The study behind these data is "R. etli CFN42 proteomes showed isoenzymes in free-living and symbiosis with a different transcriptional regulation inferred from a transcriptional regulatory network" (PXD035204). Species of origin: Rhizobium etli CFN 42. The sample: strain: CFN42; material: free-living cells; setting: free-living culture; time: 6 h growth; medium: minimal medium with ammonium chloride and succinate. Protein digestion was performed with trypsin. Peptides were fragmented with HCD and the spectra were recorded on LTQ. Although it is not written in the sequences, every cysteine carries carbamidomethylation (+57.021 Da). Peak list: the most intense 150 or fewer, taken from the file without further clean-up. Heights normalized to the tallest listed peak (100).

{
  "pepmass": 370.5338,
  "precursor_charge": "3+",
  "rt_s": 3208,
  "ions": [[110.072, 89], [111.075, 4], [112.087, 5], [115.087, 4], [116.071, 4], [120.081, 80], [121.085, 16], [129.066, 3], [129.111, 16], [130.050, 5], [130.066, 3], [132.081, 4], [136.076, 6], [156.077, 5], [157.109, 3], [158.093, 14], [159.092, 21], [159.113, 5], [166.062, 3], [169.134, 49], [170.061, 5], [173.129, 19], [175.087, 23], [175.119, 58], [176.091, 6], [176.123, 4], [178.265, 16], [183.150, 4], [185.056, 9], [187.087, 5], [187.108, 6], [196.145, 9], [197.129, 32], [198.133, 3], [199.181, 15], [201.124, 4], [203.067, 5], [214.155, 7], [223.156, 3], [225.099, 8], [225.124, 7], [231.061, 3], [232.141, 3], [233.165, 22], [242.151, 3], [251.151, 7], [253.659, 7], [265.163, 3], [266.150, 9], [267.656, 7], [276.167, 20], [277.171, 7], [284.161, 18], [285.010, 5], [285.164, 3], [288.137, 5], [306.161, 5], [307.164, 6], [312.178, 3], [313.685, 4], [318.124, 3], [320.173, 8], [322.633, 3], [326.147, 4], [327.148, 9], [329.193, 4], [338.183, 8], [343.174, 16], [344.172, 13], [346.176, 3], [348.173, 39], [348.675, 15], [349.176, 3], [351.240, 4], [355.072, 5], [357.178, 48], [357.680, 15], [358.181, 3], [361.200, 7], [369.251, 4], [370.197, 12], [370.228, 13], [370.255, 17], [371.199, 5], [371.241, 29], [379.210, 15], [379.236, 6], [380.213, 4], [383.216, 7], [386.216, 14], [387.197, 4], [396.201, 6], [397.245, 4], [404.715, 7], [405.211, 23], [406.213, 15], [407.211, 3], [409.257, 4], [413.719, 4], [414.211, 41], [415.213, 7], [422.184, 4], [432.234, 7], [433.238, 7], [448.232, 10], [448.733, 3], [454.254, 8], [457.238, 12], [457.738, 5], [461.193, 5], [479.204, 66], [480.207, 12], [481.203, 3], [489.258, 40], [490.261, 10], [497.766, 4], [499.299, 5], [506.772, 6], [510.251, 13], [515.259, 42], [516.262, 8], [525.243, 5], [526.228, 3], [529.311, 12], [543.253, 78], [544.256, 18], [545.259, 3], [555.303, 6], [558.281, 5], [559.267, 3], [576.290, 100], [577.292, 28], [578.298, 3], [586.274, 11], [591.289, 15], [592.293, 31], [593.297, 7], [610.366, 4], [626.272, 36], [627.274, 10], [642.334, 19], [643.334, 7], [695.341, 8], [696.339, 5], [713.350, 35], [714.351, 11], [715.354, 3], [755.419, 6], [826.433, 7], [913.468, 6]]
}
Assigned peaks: 110.072 immonium H, 111.075 immonium H iso1, 112.087 immonium R-NH3, 129.066 int. GA, 157.109 y1-H2O, 158.093 y1-NH3, 159.092 immonium W, 159.113 int. VS-CO, 169.134 a2, 173.129 int. SL-CO, 175.119 y1, 176.123 y1 iso1, 187.108 int. VS, 197.129 b2, 198.133 b2 iso1, 201.124 int. SL, 223.156 int. LH-CO, 225.099 int. HS, 251.151 int. LH, 266.150 b3-H2O, 267.656 b5^2+, 284.161 b3, 285.164 b3 iso1, 338.183 y9^3+, 344.172 y2-NH3, 348.173 y6-H2O^2+, 348.675 y6-H2O^2+ iso1, 349.176 y6-H2O^2+ iso2, 357.178 y6^2+, 357.680 y6^2+ iso1, 358.181 y6^2+ iso2, 361.200 y2, 369.251 a4, 379.236 b4-H2O, 397.245 b4, 404.715 y7-H2O^2+, 405.211 y7-NH3^2+, 413.719 y7^2+, 432.234 y3, 448.232 y8-H2O^2+, 448.733 y8-H2O^2+ iso1, 457.238 y8^2+, 457.738 y8^2+ iso1, 489.258 y4, 490.261 y4 iso1, 497.766 y9-H2O^2+, 506.772 y9^2+, 558.281 y5-H2O, 559.267 y5-NH3, 576.290 y5, 577.292 y5 iso1, 578.298 y5 iso2, 695.341 y6-H2O, 696.339 y6-H2O iso1, 713.350 y6, 714.351 y6 iso1, 715.354 y6 iso2, 826.433 y7, 913.468 y8
Possible sequences:
* PVSLHSGAWR (0.99)
Modified residues: none; Molecular formula: C50H76N16O13; Error: +1.6 ppm; Backbone bonds with an ion: 9 of 9; Protein: Nitrilotriacetate monooxygenase protein, component A (ntaA, Q2K248); Taxon: Rhizobium etli; Measured neutral mass: 1108.580 Da; Order not shown by the fragments: none